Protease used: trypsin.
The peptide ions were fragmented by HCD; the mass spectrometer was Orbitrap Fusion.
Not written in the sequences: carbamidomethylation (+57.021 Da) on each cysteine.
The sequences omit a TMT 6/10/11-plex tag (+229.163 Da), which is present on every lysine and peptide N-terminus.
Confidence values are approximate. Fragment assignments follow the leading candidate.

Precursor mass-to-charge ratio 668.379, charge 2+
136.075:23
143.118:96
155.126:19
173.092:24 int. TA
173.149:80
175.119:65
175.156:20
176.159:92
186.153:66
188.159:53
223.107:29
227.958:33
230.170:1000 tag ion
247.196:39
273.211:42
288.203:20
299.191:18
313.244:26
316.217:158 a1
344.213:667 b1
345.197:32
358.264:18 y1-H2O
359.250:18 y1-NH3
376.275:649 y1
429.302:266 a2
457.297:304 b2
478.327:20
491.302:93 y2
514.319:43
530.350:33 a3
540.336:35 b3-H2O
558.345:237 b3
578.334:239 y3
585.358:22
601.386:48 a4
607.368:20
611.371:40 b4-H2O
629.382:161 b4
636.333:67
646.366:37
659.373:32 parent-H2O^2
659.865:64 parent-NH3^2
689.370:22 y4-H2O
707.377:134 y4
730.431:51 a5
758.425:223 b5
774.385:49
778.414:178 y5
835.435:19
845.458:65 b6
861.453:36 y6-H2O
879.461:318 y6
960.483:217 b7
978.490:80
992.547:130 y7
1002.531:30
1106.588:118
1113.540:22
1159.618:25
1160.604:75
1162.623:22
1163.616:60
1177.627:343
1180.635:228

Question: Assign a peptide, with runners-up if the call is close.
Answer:
1. NITAESDK	very high